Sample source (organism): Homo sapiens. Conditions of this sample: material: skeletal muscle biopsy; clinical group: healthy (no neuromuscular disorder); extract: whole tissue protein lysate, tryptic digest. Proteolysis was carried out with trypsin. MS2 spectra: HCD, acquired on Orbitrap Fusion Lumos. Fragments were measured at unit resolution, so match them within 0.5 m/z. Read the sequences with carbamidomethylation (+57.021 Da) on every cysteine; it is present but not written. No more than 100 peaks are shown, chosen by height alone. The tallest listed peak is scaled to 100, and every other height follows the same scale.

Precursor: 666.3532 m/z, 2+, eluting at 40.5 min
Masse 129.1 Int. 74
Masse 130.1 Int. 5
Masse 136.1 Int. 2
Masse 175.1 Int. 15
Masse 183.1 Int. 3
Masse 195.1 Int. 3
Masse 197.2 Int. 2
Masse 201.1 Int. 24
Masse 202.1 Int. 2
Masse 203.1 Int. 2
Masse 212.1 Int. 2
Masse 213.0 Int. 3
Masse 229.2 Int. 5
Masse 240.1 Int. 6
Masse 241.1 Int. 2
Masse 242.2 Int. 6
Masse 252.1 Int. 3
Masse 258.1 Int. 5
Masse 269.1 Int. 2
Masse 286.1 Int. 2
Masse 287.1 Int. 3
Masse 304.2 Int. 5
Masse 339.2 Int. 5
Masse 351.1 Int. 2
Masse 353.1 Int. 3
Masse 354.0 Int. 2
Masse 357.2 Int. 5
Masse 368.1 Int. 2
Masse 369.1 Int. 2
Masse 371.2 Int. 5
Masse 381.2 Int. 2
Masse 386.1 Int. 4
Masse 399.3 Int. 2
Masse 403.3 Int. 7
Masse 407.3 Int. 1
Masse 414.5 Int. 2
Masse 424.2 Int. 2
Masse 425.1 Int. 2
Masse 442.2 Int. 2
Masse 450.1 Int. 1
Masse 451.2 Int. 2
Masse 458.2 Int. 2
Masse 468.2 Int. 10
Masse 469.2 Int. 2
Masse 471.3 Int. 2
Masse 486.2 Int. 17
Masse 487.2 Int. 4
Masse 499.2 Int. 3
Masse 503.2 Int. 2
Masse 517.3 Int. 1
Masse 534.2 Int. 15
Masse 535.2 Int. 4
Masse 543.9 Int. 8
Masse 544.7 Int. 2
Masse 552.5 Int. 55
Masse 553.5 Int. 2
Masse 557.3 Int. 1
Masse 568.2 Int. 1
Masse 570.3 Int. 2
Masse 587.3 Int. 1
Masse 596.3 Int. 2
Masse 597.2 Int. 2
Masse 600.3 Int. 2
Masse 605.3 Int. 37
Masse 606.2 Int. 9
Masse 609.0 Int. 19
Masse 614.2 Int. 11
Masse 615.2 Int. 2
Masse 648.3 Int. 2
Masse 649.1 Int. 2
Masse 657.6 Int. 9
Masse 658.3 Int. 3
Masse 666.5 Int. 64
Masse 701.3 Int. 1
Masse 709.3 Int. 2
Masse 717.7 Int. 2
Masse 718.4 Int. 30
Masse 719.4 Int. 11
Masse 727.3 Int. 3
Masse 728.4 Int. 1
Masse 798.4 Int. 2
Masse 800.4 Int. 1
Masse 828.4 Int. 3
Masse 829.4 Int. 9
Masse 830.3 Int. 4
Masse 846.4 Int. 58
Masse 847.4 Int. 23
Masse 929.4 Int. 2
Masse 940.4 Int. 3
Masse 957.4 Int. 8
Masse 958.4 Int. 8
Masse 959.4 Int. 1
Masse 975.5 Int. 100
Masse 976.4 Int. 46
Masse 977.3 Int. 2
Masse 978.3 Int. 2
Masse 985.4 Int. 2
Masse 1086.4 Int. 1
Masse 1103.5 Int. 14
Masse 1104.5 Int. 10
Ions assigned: 175.1 y1, 304.2 y2, 403.3 y3, 534.2 y4, 605.3 y5, 718.4 y6, 846.4 y7, 975.5 y8, 1103.5 y9, 552.5 y9^2, 609.0 y10^2, 229.2 b2, 357.2 b3, 486.2 b4, 614.2 b5, 727.3 b6, 798.4 b7, 929.4 b8, 286.1 y2-H2O, 287.1 y2-NH3, 386.1 y3-NH3, 828.4 y7-H2O, 829.4 y7-NH3, 957.4 y8-H2O, 339.2 b3-H2O, 468.2 b4-H2O, 596.3 b5-H2O, 201.1 a2, 458.2 a4, 657.6 precursor-H2O^2, 487.2 b4 M+1, 535.2 y4 M+1, 606.2 y5 M+1, 615.2 b5 M+1, 719.4 y6 M+1, 728.4 b6 M+1, 830.3 y7-NH3 M+1, 847.4 y7 M+1, 976.4 y8 M+1, 1104.5 y9 M+1
Candidate peptides:
1. DLKEQLAMVER (confidence 99%)
Theoretical neutral mass: 1330.6915 Da
Backbone bonds with an ion: 10 of 10
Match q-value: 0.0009
Measured neutral mass: 1330.692 Da
Order not shown by the fragments: none